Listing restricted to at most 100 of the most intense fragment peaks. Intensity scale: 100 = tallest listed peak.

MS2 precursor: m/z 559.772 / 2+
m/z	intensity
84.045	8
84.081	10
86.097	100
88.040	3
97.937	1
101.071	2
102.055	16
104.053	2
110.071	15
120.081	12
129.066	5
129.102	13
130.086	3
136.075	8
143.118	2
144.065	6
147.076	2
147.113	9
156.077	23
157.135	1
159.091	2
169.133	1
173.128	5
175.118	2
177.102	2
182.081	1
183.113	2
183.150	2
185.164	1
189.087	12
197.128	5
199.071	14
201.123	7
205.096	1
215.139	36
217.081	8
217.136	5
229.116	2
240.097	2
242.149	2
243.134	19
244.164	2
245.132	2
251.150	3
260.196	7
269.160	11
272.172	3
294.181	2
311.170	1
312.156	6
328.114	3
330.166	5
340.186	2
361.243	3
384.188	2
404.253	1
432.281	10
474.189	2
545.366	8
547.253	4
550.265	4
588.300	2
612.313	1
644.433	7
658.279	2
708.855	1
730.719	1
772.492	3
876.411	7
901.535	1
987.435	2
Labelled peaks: L/I immonium (86.097), a2 (215.139), y1 (156.077), b2 (243.134), E immonium (102.055), H immonium (110.071), int ES-18 (199.071), int ES-28 (189.087), y2 (269.160), Y immonium (136.075), E-18 immonium (84.045), int ES (217.081), int SL (201.123), y7 (876.411), b3-18 (312.156), int SL-28 (173.128), b3 (330.166), y4 (547.253), y2-18 (251.150), D immonium (88.040), y5-18 (658.279), y3 (384.188), int SL-18 (183.113), y8-18 (987.435), int DL (229.116)
Call: IESLEYDLH (99%)
Share of listed intensity explained: 66% | Taxon: Nematostella vectensis | Order taken from the database: I1-E2, L4-E5

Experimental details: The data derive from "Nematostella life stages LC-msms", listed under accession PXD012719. This one is from Nematostella vectensis. The enzyme used for digestion was trypsin. The peptides were measured on Q Exactive. Fragment peaks have been charge-reduced to 1+ wherever their charge could be determined.